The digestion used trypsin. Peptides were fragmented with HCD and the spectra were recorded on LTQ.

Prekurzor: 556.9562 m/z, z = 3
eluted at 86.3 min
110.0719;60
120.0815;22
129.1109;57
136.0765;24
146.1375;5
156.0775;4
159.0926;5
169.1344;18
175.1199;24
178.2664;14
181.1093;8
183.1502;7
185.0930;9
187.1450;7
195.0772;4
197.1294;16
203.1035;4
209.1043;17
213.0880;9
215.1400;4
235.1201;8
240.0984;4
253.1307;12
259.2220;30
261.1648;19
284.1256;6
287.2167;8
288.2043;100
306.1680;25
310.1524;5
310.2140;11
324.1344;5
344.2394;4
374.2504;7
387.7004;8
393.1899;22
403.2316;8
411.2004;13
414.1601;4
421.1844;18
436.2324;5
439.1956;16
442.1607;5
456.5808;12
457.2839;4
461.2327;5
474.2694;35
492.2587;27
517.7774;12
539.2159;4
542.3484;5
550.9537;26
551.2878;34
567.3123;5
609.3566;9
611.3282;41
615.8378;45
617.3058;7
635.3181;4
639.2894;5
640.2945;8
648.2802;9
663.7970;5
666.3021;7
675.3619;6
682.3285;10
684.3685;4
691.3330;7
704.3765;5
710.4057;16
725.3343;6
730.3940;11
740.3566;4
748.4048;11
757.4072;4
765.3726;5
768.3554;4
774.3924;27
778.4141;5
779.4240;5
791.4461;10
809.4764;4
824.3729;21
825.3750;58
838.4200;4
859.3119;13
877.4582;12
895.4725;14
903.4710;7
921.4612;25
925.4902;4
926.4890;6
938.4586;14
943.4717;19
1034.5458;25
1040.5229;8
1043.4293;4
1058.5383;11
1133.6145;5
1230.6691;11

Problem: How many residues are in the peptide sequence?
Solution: Length: 14 residues.

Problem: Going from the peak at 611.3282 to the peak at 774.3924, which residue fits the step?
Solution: Taking the difference yields 163.0642, in agreement with tyrosine (Y), residue mass 163.0633.

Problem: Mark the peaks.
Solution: imm. H (110.0719) | imm. F (120.0815) | imm. Y (136.0765) | internal PV-CO (169.1344) | y1 (175.1199) | internal AH-CO (181.1093) | internal PV (197.1294) | a2 (203.1035) | internal AH (209.1043) | b2-H2O (213.0880) | internal HP (235.1201) | b3-H2O (284.1256) | y2 (288.2043) | y5^2 (306.1680) | internal TAH (310.1524) | internal PVL (310.2140) | internal HAD (324.1344) | y6^2 (387.7004) | y3 (403.2316) | a4 (411.2004) | b4-H2O (421.1844) | b4 (439.1956) | y11^3 (456.5808) | internal PVLF (457.2839) | y7^2 (461.2327) | y4 (474.2694) | y8^2 (517.7774) | precursor-H2O^3 (550.9537) | precursor-H2O^3 M+1 (551.2878) | y9^2 (567.3123) | y5 (611.3282) | y10^2 (615.8378) | b6-H2O (617.3058) | b6 (635.3181) | y11-H2O^2 (675.3619) | b12-H2O^2 (682.3285) | y11^2 (684.3685) | b12^2 (691.3330) | b7-H2O (730.3940) | b7 (748.4048) | internal PVLFYH (757.4072) | y6 (774.3924) | b8-H2O (877.4582) | b8 (895.4725) | y7 (921.4612) | y8 (1034.5458) | b9-H2O (1040.5229) | b9 (1058.5383) | y9 (1133.6145) | y10 (1230.6691)

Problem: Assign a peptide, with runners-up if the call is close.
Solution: ETAHPVLFYHADLR (firm)